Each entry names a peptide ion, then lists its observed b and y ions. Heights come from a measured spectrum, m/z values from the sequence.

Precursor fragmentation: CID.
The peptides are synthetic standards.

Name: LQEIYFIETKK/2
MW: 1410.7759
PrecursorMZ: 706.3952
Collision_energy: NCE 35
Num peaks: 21
242.150 260 b2
275.208 20 y2
371.193 410 b3
376.255 140 y3
484.277 120 b4
505.298 190 y4
521.303 20 y8^2+
585.824 150 y9^2+
618.382 190 y5
633.342 20 b10^2+
647.340 80 b5
649.853 240 y10^2+
765.451 450 y6
794.408 60 b6
907.492 70 b7
928.514 979 y7
1036.535 60 b8
1041.598 420 y8
1137.583 30 b9
1170.641 999 y9
1265.678 30 b10

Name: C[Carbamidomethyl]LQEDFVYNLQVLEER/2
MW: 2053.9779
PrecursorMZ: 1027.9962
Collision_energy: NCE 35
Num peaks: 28
304.162 50 y2
402.181 40 b3
433.204 130 y3
531.223 40 b4
546.288 280 y4
645.357 230 y5
646.250 90 b5
762.888 10 y12^2+
773.415 310 y6
793.319 100 b6
886.499 180 y7
891.439 100 y14^2+
892.387 400 b7
1000.542 490 y8
1055.450 130 b8
1163.605 999 y9
1169.493 60 b9
1262.674 340 y10
1282.577 200 b10
1409.742 170 y11
1410.636 160 b11
1509.704 180 b12
1524.769 130 y12
1622.788 110 b13
1653.812 90 y13
1751.831 50 b14
1781.870 20 y14
1880.874 20 b15

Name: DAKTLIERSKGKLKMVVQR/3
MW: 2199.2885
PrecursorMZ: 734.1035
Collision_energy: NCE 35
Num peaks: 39
303.178 30 y2
315.166 30 b3
380.729 30 y6^2+
402.246 45 y3
416.214 76 b4
437.271 30 y7^2+
464.267 15 b8^2+
501.314 151 y4
507.783 30 b9^2+
529.298 61 b5
529.829 136 y9^2+
571.830 121 b10^2+
600.341 61 b11^2+
632.355 439 y5
637.392 76 y11^2+
642.382 76 b6
664.388 303 b12^2+
715.443 212 y12^2+
720.930 212 b13^2+
760.450 393 y6
771.425 61 b7
779.964 197 y13^2+
784.978 348 b14^2+
836.506 424 y14^2+
850.498 121 b15^2+
873.534 318 y7
893.048 605 y15^2+
900.032 76 b16^2+
927.526 76 b8
943.572 999 y16^2+
949.566 121 b17^2+
1001.629 61 y8
1007.620 45 y17^2+
1013.596 227 b18^2+
1014.558 121 b9
1058.650 136 y9
1142.653 121 b10
1199.674 30 b11
1273.777 15 y11

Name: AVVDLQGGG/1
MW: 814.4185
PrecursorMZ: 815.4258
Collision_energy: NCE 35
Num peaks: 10
270.181 20 b3
318.141 120 y4
385.208 90 b4
431.225 100 y5
498.292 509 b5
546.252 220 y6
626.351 999 b6
645.320 250 y7
683.372 509 b7
740.394 440 b8

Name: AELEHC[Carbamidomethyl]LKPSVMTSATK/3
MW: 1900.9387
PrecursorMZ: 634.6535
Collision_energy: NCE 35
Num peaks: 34
201.087 90 b2
248.160 20 y2
314.171 50 b3
319.198 20 y3
406.230 40 y4
412.713 30 y8^2+
427.197 10 b7^2+
443.214 40 b4
461.239 799 y9^2+
491.245 120 b8^2+
507.277 90 y5
525.287 160 y10^2+
539.771 100 b9^2+
580.273 100 b5
581.829 50 y11^2+
583.287 50 b10^2+
638.318 70 y6
661.844 250 y12^2+
698.342 40 b12^2+
730.373 669 y13^2+
737.386 180 y7
740.303 130 b6
748.865 10 b13^2+
794.895 440 y14^2+
824.418 190 y8
827.900 40 b15^2+
851.437 959 y15^2+
853.387 729 b7
878.424 80 b16^2+
915.958 40 y16^2+
921.471 999 y9
981.482 310 b8
1049.566 30 y10
1162.650 20 y11

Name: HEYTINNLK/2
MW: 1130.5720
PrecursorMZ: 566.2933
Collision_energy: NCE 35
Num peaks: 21
244.645 23 y4^2+
260.197 34 y2
267.109 431 b2
322.656 45 b5^2+
374.240 45 y3
379.677 23 b6^2+
430.172 68 b3
433.243 34 y7^2+
436.698 79 b7^2+
488.283 204 y4
493.241 148 b8^2+
497.764 34 y8^2+
531.220 91 b4
601.367 91 y5
644.304 79 b5
702.414 227 y6
758.347 79 b6
865.478 999 y7
872.390 102 b7
985.474 114 b8
994.520 329 y8

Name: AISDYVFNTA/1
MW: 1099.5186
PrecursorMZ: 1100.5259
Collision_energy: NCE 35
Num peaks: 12
387.187 20 b4
452.214 20 y4
550.251 40 b5
551.282 40 y5
649.319 380 b6
714.346 20 y6
796.388 380 b7
829.373 30 y7
910.430 350 b8
916.405 100 y8
1011.478 999 b9
1029.489 20 y9

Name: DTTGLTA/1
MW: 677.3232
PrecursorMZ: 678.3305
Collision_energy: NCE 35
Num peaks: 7
304.187 20 y3
361.208 20 y4
375.151 60 b4
462.256 110 y5
488.235 999 b5
563.304 20 y6
589.283 959 b6

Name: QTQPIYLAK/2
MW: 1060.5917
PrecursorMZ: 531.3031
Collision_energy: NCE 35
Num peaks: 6
218.150 43 y2
331.234 261 y3
352.721 87 y6^2+
494.297 261 y4
704.434 999 y6
832.493 130 y7

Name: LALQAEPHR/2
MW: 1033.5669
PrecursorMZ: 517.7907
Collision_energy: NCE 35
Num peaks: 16
175.119 50 y1
185.128 90 b2
298.213 90 b3
312.178 20 y2
369.188 70 y6^2+
409.231 739 y3
426.271 999 b4
461.249 190 y8^2+
497.308 110 b5
538.273 320 y4
609.310 659 y5
626.351 200 b6
723.404 10 b7
737.369 400 y6
850.453 120 y7
860.462 100 b8

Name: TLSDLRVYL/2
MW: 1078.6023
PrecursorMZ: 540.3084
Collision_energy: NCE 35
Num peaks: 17
215.139 250 b2
295.165 120 y2
302.171 20 b3
393.229 20 b7^2+
394.234 30 y3
417.198 30 b4
433.243 20 y7^2+
474.761 430 b8^2+
489.785 20 y8^2+
530.282 40 b5
550.335 70 y4
663.419 80 y5
686.383 70 b6
778.446 80 y6
785.452 230 b7
865.478 999 y7
948.515 150 b8

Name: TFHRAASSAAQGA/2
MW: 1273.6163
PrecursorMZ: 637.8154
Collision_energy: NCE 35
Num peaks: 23
275.135 30 y3
346.172 30 y4
386.182 50 b3
417.209 20 y5
445.228 30 y10^2+
465.233 60 b9^2+
500.752 170 b10^2+
504.241 50 y6
513.757 190 y11^2+
542.283 60 b4
564.781 999 b11^2+
587.292 30 y12^2+
591.273 70 y7
593.292 390 b12^2+
613.320 70 b5
684.358 110 b6
771.390 30 b7
858.422 40 b8
889.449 50 y10
929.459 150 b9
1000.496 190 b10
1026.508 30 y11
1128.554 30 b11